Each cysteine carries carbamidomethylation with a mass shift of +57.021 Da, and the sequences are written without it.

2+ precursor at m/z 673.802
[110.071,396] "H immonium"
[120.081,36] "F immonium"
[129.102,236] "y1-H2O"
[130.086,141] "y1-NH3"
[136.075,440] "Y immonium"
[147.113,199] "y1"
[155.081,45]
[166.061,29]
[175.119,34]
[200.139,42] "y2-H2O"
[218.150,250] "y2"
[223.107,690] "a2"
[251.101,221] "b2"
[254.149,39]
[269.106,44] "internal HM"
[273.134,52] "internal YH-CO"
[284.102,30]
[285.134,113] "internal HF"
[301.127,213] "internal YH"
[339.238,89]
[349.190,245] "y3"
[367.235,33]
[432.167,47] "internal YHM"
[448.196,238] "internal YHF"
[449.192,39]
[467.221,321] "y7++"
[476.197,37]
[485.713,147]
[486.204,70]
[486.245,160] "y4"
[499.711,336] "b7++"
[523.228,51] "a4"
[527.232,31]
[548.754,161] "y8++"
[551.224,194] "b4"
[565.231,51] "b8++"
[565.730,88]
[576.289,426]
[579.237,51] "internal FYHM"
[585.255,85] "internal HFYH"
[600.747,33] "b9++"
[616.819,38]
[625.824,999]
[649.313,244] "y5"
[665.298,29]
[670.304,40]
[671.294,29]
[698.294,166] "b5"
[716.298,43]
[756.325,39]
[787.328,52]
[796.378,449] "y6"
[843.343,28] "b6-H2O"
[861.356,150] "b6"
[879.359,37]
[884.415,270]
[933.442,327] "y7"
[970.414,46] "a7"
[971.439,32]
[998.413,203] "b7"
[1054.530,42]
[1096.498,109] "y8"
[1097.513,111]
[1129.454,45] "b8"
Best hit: SYYHFYHMAK
Match confidence: 99%
PTMs: none; Formula: C65H83N15O15S; Bond coverage: 8 of 9; Measured neutral mass: 1345.589 Da

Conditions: Sample source (organism): Homo sapiens. Dissociation method: HCD.